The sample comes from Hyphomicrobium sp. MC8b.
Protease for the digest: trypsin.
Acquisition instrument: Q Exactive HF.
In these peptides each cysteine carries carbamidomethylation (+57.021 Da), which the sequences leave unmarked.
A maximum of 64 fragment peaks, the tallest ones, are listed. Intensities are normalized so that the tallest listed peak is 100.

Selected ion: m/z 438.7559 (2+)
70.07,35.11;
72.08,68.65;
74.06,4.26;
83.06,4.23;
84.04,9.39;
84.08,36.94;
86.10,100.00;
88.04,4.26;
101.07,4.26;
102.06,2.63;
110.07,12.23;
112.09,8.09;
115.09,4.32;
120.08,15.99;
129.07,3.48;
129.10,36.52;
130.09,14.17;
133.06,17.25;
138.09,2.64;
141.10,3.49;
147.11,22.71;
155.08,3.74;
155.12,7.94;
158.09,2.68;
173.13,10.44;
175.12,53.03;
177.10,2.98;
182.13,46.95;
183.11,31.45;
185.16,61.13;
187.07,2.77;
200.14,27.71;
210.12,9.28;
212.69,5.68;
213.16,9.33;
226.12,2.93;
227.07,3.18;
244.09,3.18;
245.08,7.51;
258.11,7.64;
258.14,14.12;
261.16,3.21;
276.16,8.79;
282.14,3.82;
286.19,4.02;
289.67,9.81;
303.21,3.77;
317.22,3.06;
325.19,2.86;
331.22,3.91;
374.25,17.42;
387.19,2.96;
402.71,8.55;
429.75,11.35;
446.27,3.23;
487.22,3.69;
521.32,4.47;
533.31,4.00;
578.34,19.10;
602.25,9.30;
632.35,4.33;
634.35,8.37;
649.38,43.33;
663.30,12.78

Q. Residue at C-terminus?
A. Arginine, written R.

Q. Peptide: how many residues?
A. Residues: 8.

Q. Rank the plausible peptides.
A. QVAGFAKR
Posterior probability: 99%
Alternatives: nothing close

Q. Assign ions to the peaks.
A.
- immonium V, 72.08
- immonium Q-NH3, 84.04
- immonium K-NH3, 84.08
- a1, 101.07
- immonium R-NH3, 112.09
- immonium F, 120.08
- y1-NH3, 158.09
- y1, 175.12
- a2, 200.14
- b2-H2O, 210.12
- y4++, 261.16
- b3-NH3, 282.14
- y2-NH3, 286.19
- y5++, 289.67
- y2, 303.21
- y6++, 325.19
- y3, 374.25
- precursor-H2O++, 429.75
- y4, 521.32
- y5, 578.34
- y6-NH3, 632.35
- y6, 649.38

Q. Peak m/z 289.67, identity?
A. Ion: y5++. m/z: 289.67. Corresponds to the last 5 residues (GFAKR), charge 2+.